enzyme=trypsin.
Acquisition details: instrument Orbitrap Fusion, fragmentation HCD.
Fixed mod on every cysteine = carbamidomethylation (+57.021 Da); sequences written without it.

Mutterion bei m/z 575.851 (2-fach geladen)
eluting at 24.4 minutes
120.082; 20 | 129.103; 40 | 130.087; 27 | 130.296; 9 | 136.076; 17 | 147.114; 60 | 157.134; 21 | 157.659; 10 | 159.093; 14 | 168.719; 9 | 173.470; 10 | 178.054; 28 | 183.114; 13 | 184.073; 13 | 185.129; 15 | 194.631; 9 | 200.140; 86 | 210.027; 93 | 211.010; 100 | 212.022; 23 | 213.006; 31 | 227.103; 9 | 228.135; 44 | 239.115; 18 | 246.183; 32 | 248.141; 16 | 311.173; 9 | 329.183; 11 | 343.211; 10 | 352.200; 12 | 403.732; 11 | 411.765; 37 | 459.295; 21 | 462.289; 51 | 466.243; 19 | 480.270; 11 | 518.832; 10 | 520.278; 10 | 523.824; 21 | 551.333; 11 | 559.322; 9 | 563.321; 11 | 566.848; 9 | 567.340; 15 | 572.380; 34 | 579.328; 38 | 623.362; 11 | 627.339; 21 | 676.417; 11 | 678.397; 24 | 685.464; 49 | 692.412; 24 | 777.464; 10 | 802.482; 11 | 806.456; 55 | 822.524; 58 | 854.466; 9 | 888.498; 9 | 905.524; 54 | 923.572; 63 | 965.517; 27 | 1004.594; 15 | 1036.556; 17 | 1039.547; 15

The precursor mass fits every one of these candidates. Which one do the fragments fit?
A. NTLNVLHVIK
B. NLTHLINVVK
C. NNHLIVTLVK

B. The b and y ion matches total 6 for A, 19 for B and 5 for C.

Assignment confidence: 0.99
Peak labels:
a2 200.140
y8 923.572
y1 147.114
y7 822.524
b7 806.456
b8 905.524
y8²⁺ 462.289
y6 685.464
b2 228.135
y1-H2O 129.103
b5 579.328
y7²⁺ 411.765
y5 572.380
y2 246.183
y1-NH3 130.087
b6 692.412
y4 459.295
b4 466.243
internal TH 239.115
parent-NH3²⁺ 567.340
b9 1004.594
internal LTH 352.200
b3 329.183
b7²⁺ 403.732
a5 551.333
y9²⁺ 518.832
b8-NH3 888.498
parent-H2O²⁺ 566.848
b3-H2O 311.173